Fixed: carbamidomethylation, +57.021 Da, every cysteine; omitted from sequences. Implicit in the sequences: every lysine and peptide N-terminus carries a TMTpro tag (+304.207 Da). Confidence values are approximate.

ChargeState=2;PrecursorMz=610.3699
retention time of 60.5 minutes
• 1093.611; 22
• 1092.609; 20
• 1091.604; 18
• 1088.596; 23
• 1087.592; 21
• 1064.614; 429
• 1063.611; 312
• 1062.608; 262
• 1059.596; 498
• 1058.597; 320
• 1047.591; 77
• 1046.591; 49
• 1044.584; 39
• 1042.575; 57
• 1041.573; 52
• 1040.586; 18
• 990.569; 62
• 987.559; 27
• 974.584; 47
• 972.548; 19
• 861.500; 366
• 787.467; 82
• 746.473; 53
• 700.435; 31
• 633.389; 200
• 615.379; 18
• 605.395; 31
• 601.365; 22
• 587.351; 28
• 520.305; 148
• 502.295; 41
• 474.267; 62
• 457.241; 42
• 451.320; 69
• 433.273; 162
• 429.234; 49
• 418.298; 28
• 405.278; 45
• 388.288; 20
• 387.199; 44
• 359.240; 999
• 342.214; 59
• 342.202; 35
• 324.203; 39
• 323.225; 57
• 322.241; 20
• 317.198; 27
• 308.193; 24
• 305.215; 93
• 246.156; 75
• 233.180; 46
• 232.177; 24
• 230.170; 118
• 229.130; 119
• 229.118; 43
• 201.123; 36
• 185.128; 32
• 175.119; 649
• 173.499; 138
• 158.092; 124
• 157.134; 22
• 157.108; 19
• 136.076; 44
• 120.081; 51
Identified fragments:
mz,ion
175.119,y1
246.156,y2
359.240,y3
474.267,y4
587.351,y5
700.435,y6
787.467,y7
433.273,b1
520.305,b2
633.389,b3
746.473,b4
861.500,b5
974.584,b6
157.108,y1-H2O
158.092,y1-NH3
229.130,y2-NH3
342.214,y3-NH3
457.241,y4-NH3
502.295,b2-H2O
615.379,b3-H2O
405.278,a1
605.395,a3
601.365,precursor-H2O^2
157.134,internal LA-CO
185.128,internal LA
201.123,internal SL
229.118,internal LD
342.202,internal LLD
429.234,internal SLLD
305.215,whole tag
Putative peptide: QSLLDLAR
Match confidence: firm, 99%
Formula: C47[13C]7H95N13[15N]2O16 | Precursor mass error: -0.4 ppm | Share of listed intensity explained: 55% | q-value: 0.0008 | From protein: Branched-chain-amino-acid aminotransferase, mitochondrial (Bcat2, O35854) | Neutral mass: 1218.725 Da

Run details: The origin of the sample is Rattus norvegicus. Sample details: material: whole brain. The digest was prepared with trypsin. Fragment spectra were generated by HCD and measured on Orbitrap Fusion.